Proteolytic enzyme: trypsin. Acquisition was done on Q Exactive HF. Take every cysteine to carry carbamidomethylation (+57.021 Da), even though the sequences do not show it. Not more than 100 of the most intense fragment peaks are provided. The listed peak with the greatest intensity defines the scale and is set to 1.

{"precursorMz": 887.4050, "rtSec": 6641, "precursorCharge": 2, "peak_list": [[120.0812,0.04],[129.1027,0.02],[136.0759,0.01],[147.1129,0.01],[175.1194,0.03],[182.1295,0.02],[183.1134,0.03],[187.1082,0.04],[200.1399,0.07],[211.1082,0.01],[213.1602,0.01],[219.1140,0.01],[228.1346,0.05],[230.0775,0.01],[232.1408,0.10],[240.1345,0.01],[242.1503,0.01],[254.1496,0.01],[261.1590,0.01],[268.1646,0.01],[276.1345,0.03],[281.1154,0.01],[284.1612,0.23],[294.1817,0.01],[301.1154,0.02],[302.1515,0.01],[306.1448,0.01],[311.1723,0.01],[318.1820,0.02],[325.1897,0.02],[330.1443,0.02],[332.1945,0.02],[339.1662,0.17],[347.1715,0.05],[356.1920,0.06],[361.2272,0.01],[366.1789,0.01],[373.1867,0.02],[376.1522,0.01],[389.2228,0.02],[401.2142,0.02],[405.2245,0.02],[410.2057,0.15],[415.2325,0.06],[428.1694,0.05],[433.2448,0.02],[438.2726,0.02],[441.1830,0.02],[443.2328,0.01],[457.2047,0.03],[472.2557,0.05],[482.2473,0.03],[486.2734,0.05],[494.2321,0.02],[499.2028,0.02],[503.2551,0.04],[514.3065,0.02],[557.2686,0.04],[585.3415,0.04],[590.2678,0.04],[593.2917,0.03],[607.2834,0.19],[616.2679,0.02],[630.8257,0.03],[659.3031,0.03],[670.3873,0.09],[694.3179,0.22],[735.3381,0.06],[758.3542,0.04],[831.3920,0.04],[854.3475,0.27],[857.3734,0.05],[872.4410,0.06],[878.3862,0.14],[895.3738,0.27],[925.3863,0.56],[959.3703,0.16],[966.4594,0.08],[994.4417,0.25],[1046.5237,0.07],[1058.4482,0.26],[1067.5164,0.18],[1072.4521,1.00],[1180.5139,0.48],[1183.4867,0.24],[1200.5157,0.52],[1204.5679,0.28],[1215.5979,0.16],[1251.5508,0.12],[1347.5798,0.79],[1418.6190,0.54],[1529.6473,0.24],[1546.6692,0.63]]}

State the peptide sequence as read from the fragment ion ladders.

The precursor ion at m/z 887.4050 carries charge 2+, so its neutral mass is 1772.795 Da.

y series, read from the C-terminus, beginning at water plus a proton (19.018):
y1 175.1194: +156.1016 = R
y2 232.1408: +57.0214 = G
y3 347.1715: +115.0307 = D
y5 607.2834: +260.1119 = possibly L/I + M(+15.99), or P + Y
y6 694.3179: +87.0345 = S
y7 854.3475: +160.0296 = C(+57.02)
y8 925.3863: +71.0388 = A
y9 1072.4521: +147.0658 = F
y10 1200.5157: +128.0636 = Q
y11 1347.5798: +147.0641 = F
y12 1418.6190: +71.0392 = A
y13 1546.6692: +128.0502 = Q
From the last y ion to the intact peptide (MH+): 227.13 = possibly A + R, or L/I + N, or Q + V

The b series goes from the N-terminus, and its starting value is a proton (1.007):
b2 228.1346: +227.1273 = possibly A + R, or L/I + N, or Q + V
b3 356.1920: +128.0574 = Q

What the steps support is [gap 227.1273]QAFQFACS[gap 260.1119]DGR; they leave the rest open.

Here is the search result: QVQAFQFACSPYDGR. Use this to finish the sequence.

- QV: calculated 227.127, observed 227.1273
- PY: calculated 260.116, observed 260.1119
Peptide mass: 1772.794 Da (calculated).

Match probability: 0.99
Matched peaks: imm(F) 120.08 | imm(Y) 136.08 | y1 175.12 | a2 200.14 | b2-NH3 211.11 | internal AF 219.11 | b2 228.13 | y2 232.14 | internal FQ 276.13 | y3-NH3 330.14 | b3-NH3 339.17 | y3 347.17 | b3 356.19 | internal PYD 376.15 | b4-NH3 410.21 | b5-NH3 557.27 | y5 607.28 | y6 694.32 | y7 854.35 | y8 925.39 | y9 1072.45 | y10-NH3 1183.49 | y10 1200.52 | y11 1347.58 | y12 1418.62 | y13-NH3 1529.65 | y13 1546.67